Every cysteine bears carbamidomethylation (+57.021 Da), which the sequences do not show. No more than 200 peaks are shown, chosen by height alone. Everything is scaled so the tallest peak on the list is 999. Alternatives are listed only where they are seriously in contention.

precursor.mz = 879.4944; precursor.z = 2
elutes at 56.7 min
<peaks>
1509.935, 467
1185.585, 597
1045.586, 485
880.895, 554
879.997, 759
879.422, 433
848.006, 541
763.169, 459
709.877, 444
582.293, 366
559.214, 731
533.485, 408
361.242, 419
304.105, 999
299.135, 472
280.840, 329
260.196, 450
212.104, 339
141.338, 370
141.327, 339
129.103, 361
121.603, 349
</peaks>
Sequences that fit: {"KPNM[+15.9949]IISVNGDVITIK": "85%"}
Calculated monoisotopic mass: 1756.9757 Da
Intensity explained: 22%
Protein match: Fatty acid-binding protein, adipocyte (FABP4, P15090)
Residues: 38-53
Peptide ends: one end was not made by the enzyme
Order not shown by the fragments: K1-I6, S7-D11, V12-I13, I15-K16
Interpreted peaks:
- y1-H2O, 129.10
- y2, 260.20
- y3, 361.24
- y10, 1045.59
- b11, 1185.59

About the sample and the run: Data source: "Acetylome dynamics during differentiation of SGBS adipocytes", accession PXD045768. Material from Homo sapiens was analysed. Sample details: strain: SGBS; material: differentiating adipocytes (cells); treatment: adipogenic differentiation; extract: acetyl-lysine immunoaffinity enriched peptides. Proteins were subjected to digestion with trypsin. Recorded on Q Exactive HF.